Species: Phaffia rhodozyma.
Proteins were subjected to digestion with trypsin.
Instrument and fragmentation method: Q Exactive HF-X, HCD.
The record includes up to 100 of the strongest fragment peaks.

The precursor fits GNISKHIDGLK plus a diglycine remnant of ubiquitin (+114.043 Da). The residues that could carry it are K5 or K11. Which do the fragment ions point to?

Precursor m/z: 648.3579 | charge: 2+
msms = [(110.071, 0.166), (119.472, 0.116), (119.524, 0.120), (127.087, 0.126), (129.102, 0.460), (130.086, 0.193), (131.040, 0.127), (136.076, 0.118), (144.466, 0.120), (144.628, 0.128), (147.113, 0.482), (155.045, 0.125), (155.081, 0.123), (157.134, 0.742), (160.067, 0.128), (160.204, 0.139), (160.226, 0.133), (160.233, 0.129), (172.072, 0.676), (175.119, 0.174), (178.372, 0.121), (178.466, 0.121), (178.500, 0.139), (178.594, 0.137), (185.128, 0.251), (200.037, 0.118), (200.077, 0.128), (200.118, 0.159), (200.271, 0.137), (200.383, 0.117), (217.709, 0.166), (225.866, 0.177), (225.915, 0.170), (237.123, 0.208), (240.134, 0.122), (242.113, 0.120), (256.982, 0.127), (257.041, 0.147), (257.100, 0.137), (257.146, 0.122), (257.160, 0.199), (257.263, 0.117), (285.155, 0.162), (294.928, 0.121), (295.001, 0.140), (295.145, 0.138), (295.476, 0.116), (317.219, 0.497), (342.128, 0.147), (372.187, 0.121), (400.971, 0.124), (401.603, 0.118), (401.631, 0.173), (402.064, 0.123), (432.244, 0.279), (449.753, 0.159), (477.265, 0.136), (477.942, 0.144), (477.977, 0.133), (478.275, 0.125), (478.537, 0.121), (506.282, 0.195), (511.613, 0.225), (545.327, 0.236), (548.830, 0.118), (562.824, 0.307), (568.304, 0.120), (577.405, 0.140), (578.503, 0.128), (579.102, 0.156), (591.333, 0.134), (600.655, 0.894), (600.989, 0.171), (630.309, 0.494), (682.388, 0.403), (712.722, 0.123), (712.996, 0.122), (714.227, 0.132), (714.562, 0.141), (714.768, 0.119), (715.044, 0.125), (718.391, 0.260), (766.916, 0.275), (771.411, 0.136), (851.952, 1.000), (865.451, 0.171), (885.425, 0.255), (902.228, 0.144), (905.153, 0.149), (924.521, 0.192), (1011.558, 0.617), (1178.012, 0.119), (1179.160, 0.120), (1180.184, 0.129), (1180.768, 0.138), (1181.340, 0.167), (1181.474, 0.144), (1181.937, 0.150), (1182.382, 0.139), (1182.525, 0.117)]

The location is K5: GNISK[+114.0429]HIDGLK. Putting the modification on K5 matches y1 at 147.113, y3 at 317.219 and y6 at 682.388; putting it on K11 does not.

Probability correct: 99%
Peak labels: 110.071 imm H, 129.102 y1-18, 130.086 y1-17, 147.113 y1, 155.045 b2-17, 172.072 b2, 257.160 a3, 285.155 b3, 317.219 y3, 372.187 b4, 432.244 y4, 506.282 y8^2, 545.327 y5, 562.824 y9^2, 682.388 y6, 924.521 y7, 1011.558 y8